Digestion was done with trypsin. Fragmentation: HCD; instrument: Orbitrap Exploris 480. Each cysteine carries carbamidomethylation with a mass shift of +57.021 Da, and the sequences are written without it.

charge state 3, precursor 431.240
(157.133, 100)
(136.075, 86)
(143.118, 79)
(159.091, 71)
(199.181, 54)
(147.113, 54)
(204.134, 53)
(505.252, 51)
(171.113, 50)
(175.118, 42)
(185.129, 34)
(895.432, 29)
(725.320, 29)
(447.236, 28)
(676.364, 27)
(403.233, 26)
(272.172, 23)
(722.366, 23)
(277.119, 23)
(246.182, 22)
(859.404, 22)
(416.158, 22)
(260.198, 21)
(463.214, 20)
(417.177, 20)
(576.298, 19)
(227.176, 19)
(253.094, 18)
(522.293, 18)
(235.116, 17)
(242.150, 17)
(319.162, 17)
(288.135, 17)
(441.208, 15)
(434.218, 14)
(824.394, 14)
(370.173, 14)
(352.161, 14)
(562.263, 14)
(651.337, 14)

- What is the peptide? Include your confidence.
  ILAVAVYN[+0.9840]HYK
Confidence: 99%

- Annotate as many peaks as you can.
  136.075 immonium Y
147.113 y(1)
199.181 a(2)
227.176 b(2)
242.150 AVA internal
416.158 YN[+0.9840]H internal
447.236 y(3)
562.263 y(4)
725.320 y(5)
824.394 y(6)
895.432 y(7)

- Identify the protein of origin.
  ATP-dependent Clp protease ATP-binding subunit ClpX (clpX, Q1LM63), residues 90 to 100.